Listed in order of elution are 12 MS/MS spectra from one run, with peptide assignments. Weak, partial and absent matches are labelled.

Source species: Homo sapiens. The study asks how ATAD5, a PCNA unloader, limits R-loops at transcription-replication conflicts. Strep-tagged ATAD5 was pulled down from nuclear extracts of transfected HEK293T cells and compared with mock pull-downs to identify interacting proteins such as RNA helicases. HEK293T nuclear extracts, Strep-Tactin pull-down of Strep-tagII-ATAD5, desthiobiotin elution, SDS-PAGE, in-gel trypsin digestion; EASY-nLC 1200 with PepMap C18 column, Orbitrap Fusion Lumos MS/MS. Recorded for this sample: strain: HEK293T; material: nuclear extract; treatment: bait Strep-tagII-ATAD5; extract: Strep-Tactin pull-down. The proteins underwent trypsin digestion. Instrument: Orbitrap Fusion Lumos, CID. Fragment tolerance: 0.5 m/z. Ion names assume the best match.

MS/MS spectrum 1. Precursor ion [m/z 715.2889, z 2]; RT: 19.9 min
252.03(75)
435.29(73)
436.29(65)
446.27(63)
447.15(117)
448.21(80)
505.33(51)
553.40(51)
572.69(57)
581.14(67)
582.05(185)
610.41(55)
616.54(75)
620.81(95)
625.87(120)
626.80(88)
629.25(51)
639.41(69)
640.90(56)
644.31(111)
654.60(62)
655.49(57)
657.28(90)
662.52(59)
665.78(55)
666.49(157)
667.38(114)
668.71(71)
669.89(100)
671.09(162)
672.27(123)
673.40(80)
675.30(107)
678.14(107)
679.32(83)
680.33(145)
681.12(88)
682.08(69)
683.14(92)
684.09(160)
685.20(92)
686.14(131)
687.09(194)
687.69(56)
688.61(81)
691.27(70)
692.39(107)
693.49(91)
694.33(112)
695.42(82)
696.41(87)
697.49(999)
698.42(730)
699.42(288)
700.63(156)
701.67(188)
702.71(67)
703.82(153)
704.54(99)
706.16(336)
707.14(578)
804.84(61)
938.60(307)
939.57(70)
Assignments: none made
Suggested sequence: no reliable match

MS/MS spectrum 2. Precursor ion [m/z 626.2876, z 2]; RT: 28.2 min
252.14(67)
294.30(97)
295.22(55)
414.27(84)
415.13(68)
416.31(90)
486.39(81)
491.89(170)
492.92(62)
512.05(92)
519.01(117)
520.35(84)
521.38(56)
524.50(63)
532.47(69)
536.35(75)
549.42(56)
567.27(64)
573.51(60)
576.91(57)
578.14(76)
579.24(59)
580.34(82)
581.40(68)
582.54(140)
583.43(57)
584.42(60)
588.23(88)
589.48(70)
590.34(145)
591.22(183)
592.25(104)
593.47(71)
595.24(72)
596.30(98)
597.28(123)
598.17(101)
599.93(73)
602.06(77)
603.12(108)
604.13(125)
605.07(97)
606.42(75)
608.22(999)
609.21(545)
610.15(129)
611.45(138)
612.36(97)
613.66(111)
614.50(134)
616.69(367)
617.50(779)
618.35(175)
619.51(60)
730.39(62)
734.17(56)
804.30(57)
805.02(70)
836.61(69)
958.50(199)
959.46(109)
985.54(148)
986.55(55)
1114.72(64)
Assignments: y2 +FK at 294.30, y9 at 985.54, y10 +E at 1114.72, b7 at 730.39, b9 +ID at 958.50, precursor-H2O++ at 617.50, b9 isotope at 959.46, y9 isotope at 986.55
Suggested sequence: HEDFSGGIDFK, 98%
Intensity explained: 19%; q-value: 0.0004; Order taken from the database: D3-G7, I8-D9, F10-K11

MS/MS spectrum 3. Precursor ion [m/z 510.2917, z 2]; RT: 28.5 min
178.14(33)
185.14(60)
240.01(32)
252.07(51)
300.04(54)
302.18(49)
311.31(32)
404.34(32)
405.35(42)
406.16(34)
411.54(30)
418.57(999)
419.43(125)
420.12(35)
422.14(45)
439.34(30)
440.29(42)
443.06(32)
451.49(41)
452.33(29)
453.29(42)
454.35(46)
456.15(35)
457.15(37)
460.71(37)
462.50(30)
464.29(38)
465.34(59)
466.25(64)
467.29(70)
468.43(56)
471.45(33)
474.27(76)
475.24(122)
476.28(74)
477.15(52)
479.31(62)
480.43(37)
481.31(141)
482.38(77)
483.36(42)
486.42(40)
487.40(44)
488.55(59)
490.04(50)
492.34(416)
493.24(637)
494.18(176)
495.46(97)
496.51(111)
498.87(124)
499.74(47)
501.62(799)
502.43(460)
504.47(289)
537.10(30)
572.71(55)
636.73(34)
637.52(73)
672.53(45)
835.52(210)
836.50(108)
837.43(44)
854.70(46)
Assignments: none made
Suggested sequence: unassigned

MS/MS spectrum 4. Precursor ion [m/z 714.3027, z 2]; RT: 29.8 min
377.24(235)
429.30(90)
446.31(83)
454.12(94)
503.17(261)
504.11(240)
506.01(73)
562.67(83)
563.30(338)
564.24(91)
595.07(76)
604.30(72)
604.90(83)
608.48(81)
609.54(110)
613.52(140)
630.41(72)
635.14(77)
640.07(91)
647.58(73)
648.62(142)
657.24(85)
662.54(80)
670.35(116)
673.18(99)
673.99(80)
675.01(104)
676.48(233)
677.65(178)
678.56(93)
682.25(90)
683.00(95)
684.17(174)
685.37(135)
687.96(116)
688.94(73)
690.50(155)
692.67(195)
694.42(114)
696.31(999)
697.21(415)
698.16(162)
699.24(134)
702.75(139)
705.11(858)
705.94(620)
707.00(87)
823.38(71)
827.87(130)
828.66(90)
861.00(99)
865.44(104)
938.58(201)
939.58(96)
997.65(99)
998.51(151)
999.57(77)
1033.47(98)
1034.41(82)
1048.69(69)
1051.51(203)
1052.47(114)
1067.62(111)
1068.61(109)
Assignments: y3 +TEK at 377.24, y4 +W at 563.30, y5 +L at 676.48, y6 +M[+15.9949] at 823.38, y7 +D at 938.58, y8 +E at 1067.62, y10++ +GT at 613.52, b8 at 865.44, b9 +W at 1051.51, y10-H2O++ at 604.30, b9-H2O at 1033.47, precursor-H2O++ at 705.11, y4 isotope at 564.24, y7 isotope at 939.58, b9-H2O isotope at 1034.41, b9 isotope at 1052.47
Suggested sequence: DSGTEDM[+15.9949]LWTEK, 99%
Intensity explained: 30%; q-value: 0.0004; Order taken from the database: D1-S2, G3-T4, T10-K12

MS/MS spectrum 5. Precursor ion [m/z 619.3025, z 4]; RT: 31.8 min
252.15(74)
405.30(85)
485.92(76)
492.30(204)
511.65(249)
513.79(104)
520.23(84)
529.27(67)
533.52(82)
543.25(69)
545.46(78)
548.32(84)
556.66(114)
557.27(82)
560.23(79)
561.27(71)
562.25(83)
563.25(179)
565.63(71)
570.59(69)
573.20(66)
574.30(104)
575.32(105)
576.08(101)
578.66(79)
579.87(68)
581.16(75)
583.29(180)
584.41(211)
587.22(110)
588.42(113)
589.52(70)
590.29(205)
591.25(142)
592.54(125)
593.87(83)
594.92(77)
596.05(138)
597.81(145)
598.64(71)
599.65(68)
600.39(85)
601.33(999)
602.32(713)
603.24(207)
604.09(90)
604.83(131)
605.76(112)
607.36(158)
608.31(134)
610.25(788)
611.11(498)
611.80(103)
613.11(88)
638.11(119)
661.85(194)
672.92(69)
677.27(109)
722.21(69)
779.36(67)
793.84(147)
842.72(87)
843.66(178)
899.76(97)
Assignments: y4 at 492.30, y5 +A at 563.25, y6 +N at 677.27, b15++ at 899.76, b3 or y3 at 405.30
Suggested sequence: QLYKDKEFGSM[+15.9949]VLELNASDDR, 50%

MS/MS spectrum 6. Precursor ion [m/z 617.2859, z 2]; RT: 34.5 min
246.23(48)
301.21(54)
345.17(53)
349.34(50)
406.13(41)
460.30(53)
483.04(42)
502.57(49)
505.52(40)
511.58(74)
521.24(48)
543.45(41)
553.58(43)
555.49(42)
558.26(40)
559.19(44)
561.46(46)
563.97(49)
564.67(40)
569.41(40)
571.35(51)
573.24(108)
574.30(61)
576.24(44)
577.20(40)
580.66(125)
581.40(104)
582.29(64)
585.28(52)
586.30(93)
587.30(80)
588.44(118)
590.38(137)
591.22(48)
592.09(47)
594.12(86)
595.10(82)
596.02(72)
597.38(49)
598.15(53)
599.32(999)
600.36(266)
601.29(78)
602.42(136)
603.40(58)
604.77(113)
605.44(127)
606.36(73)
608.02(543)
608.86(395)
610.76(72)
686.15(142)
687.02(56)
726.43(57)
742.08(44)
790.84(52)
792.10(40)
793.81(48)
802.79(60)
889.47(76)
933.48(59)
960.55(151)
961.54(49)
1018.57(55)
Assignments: y3 +PGK at 301.21, y6 +DFY at 726.43, y7 +Y at 889.47, y8 +A at 960.55, b3 +C[+57.0215]LA at 345.17, b7 at 933.48, a2 at 246.23, precursor-H2O++ at 608.02, y8 isotope at 961.54
Suggested sequence: C[+57.0215]LAYDFYPGK, 35%

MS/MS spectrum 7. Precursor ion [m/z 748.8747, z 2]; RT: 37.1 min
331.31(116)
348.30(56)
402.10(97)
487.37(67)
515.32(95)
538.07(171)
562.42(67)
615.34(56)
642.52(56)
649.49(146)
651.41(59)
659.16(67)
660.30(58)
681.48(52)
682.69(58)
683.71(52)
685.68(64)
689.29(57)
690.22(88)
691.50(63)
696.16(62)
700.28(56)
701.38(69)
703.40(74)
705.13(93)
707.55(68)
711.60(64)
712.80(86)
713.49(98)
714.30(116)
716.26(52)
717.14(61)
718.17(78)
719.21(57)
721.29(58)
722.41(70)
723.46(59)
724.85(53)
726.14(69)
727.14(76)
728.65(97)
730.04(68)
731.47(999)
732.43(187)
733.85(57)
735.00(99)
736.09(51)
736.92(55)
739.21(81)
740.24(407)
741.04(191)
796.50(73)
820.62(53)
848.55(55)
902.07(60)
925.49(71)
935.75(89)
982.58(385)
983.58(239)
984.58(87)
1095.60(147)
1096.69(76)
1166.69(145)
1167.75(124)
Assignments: y3 +NSK at 348.30, y5 +TL at 562.42, y6 +S at 649.49, y7 +F at 796.50, y8 +E at 925.49, y9 +G at 982.58, y10 +L at 1095.60, y11 +A at 1166.69, b3 +C[+57.0215]GI at 331.31, b4 +A at 402.10, b5 +L at 515.32, b7 +GE at 701.38, b8 +F at 848.55, b9 +S at 935.75, a5 at 487.37, precursor-H2O++ at 740.24, y9 isotope at 983.58, y10 isotope at 1096.69, y11 isotope at 1167.75
Suggested sequence: C[+57.0215]GIALGEFSTLNSK, 99%
Intensity explained: 37%; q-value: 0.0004; Order taken from the database: C1-I3, T10-L11, N12-K14

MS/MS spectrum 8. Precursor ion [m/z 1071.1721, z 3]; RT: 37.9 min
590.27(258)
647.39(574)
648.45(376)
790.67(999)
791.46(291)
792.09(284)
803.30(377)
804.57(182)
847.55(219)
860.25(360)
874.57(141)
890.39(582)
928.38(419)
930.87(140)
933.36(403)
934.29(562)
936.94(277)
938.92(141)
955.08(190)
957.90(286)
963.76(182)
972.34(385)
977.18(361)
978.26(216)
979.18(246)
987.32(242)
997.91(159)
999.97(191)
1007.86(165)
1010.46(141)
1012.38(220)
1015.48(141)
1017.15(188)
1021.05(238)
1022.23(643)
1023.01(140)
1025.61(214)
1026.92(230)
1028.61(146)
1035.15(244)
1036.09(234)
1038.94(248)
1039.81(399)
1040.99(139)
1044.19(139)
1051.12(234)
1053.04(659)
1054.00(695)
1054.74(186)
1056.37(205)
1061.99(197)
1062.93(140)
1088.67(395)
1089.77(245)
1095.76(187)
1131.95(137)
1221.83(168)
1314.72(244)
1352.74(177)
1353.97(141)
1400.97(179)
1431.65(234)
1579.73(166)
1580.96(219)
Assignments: none made
Suggested sequence: not identified

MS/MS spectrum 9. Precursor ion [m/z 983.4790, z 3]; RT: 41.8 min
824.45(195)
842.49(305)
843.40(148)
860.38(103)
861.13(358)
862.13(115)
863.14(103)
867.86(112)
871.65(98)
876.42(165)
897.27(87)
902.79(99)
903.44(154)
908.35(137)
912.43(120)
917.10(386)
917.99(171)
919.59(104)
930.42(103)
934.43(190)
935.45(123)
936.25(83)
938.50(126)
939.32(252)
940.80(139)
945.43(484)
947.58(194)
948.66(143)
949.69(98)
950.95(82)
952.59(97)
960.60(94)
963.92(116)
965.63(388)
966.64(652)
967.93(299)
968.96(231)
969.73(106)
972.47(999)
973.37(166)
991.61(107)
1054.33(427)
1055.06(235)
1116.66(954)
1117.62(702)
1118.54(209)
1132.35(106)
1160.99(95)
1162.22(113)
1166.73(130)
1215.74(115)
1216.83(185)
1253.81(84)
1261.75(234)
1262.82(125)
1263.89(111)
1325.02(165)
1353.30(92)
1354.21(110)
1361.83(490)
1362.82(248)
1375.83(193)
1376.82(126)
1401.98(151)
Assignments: y10 at 1116.66, y11 +V at 1215.74, y12 +C[+57.0215] at 1375.83, y19++ at 1054.33, y24++ at 1353.30, b7 at 842.49, b16++ at 917.10, b17++ +P at 965.63, b7-H2O at 824.45, b7 isotope at 843.40, y10 isotope at 1117.62, y12 isotope at 1376.82
Suggested sequence: ENKVEEIPDSTMSIC[+57.0215]VPSETVDEIVK, 90%
Intensity explained: 30%; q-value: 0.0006; Order taken from the database: E1-N2, K3-I7, P8-I14, S18-K26

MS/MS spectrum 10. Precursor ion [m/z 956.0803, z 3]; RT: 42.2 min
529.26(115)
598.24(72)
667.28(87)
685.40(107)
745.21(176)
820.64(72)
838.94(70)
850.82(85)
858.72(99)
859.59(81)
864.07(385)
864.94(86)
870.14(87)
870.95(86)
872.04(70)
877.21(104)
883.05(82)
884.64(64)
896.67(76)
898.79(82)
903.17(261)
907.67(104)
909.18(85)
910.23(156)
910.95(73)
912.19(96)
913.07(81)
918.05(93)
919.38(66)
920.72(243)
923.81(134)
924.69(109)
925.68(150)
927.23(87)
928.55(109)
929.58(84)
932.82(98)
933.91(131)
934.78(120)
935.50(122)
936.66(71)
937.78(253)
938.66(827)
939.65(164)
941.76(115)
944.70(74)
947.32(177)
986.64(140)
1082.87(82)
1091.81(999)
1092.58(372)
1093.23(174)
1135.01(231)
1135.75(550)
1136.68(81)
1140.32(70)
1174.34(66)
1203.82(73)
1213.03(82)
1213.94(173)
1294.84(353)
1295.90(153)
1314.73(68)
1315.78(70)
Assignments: y4 at 529.26, y11 at 1314.73, y14++ +PID at 820.64, y15++ +S at 864.07, y19++ at 1091.81, y20++ +S at 1135.01, y22++ +GV at 1213.03, y23++ +Y at 1294.84, b5 at 598.24, b6 +S at 685.40, b10 at 1140.32, b6-H2O at 667.28, y11 isotope at 1315.78
Suggested sequence: MM[+15.9949]YGVSPWGDSPIDFEDSAHVPC[+57.0215]PR, 50%; alternatively M[+15.9949]MYGVSPWGDSPIDFEDSAHVPC[+57.0215]PR, 40%
The doubt is over which residue is modified.

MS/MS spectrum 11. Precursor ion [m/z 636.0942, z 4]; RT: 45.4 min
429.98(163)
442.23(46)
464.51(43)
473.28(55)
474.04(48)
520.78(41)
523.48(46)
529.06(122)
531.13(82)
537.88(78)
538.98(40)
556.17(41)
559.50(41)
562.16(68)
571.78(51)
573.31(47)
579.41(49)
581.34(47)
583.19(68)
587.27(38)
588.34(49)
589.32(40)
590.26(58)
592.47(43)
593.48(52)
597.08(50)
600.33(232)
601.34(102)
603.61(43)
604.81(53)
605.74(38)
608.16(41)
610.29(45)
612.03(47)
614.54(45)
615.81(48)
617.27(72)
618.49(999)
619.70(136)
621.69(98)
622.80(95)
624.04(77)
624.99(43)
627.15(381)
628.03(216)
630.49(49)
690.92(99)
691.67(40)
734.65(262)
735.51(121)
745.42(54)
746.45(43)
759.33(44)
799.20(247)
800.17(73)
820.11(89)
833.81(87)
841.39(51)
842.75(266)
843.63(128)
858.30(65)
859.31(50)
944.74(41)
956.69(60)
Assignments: y12++ at 690.92, y13++ +S at 734.65, b4 at 531.13, b6 +VD at 745.42, b7++ +L at 429.98, y14++ or b21+++ at 799.20, y15++ or b15++ at 842.75
Suggested sequence: C[+57.0215]RDVVDLSESLPLAEELNLLKK, 90%
Intensity explained: 19%; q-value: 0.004; Order taken from the database: C1-V4, V5-D6, S8-E9, L11-K22

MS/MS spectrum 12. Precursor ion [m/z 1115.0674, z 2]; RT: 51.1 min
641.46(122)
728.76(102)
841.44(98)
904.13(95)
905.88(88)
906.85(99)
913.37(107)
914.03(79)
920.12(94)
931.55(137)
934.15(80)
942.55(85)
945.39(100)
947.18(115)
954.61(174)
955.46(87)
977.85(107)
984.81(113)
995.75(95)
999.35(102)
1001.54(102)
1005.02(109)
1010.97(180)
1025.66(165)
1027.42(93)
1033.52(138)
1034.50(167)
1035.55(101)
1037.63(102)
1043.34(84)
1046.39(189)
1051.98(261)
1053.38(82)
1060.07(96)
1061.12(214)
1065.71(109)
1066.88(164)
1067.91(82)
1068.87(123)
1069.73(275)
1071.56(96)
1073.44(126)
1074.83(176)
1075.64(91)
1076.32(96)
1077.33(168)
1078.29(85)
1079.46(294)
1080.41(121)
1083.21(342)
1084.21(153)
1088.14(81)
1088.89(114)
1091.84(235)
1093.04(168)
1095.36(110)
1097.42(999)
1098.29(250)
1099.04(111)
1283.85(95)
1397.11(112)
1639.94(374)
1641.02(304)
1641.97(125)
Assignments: y5 at 641.46, y7 +LS at 841.44, y8 +I at 954.61, y14 at 1639.94, y16++ +LN at 934.15, y8 isotope at 955.46, y14 isotope at 1641.02
Suggested sequence: TM[+15.9949]NLNPM[+15.9949]ILTNILSSPYFK, 90%
Intensity explained: 13%; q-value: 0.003; Order taken from the database: T1-N3, L4-N5, P6-N11, L13-S14, S15-K19